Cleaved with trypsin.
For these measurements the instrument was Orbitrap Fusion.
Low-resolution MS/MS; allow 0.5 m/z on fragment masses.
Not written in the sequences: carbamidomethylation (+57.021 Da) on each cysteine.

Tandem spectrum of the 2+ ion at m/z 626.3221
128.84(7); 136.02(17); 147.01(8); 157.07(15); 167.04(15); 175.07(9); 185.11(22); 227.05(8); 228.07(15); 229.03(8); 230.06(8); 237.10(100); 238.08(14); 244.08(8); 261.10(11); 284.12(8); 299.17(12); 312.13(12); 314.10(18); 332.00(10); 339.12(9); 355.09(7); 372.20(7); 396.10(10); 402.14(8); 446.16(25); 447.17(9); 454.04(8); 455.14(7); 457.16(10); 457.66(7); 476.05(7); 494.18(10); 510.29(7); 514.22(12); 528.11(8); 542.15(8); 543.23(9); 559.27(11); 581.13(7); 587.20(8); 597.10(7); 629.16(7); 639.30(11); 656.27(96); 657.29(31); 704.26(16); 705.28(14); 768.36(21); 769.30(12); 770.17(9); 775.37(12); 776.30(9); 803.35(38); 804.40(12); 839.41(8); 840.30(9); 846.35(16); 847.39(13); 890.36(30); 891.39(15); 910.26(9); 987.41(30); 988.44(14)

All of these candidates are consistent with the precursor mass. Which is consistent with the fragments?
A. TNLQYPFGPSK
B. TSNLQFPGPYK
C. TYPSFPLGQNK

Answer: C

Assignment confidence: 99%
Peak identities:
- imm(Y), 136.02
- y1, 147.01
- a2, 237.10
- y2-NH3, 244.08
- y2, 261.10
- y3-NH3, 372.20
- y7^2, 402.14
- y4, 446.16
- y4 isotope, 447.17
- y9^2, 494.18
- y5-NH3, 542.15
- y5, 559.27
- y6-NH3, 639.30
- y6, 656.27
- y6 isotope, 657.29
- y7, 803.35
- y7 isotope, 804.40
- y8, 890.36
- y8 isotope, 891.39
- y9, 987.41
- y9 isotope, 988.44